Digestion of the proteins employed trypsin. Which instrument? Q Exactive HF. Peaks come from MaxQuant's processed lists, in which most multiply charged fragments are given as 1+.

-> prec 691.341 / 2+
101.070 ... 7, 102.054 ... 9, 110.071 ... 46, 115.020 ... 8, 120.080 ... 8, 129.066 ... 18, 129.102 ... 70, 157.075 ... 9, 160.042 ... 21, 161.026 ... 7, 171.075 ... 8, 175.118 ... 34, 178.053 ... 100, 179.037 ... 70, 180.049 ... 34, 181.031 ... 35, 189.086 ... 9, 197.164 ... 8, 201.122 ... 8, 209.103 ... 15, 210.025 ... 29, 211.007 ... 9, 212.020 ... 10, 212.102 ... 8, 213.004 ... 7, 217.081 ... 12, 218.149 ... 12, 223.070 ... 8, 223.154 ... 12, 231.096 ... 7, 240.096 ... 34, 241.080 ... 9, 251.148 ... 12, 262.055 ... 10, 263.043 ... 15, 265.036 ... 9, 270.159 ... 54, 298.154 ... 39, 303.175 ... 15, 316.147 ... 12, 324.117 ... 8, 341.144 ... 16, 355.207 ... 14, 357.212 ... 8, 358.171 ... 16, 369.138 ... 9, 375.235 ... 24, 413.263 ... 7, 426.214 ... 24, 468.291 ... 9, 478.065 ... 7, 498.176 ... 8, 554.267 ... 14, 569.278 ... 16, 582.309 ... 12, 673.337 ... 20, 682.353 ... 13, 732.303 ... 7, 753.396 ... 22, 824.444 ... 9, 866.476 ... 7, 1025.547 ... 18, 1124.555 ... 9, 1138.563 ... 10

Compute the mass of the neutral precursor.
M = (m/z − 1.00728) × 2 = 1380.667 Da.

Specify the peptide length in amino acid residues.
The peptide has 11 residues.

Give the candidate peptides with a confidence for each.
1) EQEELALHEQR (99%)

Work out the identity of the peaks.
175.118 y1 | 303.175 y2 | 569.278 y4 | 682.353 y5 | 753.396 y6 | 866.476 y7 | 1124.555 y9 | 554.267 y9-17^2 | 240.096 b2-18 | 241.080 b2-17 | 369.138 b3-18 | 498.176 b4-18 | 102.054 a1 | 101.070 imm(Q) | 110.071 imm(H)

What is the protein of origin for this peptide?
Cilia- and flagella-associated protein 53 (Cfap53, Q9D439), residues 411 to 421.

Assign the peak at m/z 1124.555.
m/z 1124.555 is y9: the last 9 residues (EELALHEQR), charge 1+.